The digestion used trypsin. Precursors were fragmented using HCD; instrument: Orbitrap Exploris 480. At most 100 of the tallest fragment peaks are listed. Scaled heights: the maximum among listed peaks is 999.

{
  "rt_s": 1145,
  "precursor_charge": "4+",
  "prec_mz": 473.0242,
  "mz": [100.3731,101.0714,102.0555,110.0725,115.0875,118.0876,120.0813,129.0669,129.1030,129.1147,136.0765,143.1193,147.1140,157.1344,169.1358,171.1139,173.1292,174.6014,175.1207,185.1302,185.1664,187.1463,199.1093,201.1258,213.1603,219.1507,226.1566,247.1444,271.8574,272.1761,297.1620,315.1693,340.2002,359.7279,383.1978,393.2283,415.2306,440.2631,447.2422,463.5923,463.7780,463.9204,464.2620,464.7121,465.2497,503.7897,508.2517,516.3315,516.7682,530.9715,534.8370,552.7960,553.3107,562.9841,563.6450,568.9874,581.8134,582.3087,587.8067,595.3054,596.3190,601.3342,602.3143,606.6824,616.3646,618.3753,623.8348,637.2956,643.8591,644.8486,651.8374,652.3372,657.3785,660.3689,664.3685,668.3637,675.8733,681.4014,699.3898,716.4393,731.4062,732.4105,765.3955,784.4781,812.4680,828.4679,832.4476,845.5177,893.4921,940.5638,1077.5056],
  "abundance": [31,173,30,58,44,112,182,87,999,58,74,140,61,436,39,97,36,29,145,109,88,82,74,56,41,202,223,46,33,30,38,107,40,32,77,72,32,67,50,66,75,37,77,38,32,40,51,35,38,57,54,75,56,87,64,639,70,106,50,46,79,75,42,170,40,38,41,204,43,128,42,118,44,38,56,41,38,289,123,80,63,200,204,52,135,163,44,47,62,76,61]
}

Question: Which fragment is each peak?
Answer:
568.9874 y(14)+++
157.1344 a(2)
765.3955 y(6)
637.2956 y(5)
120.0813 immonium F
606.6824 y(15)+++
175.1207 y(1)
185.1302 b(2)
315.1693 internal LNS
383.1978 y(6)++
393.2283 y(3)
893.4921 y(7)
129.1147 immonium R
530.9715 y(13)+++
508.2517 y(4)
447.2422 y(7)++
503.7897 y(8)++
618.3753 b(11)-NH3++
102.0555 immonium E

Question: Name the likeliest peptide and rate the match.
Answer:
1. ALNSRLEVLKKEDFAR (0.99)

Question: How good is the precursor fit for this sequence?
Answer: Referenced to the computed m/z of 473.0205, the error is +7.7 ppm.

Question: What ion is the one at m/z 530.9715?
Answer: The peak at m/z 530.9715 is assigned to y(13)+++, which represents the last 13 residues (SRLEVLKKEDFAR), charge 3+.

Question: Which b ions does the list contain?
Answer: b2.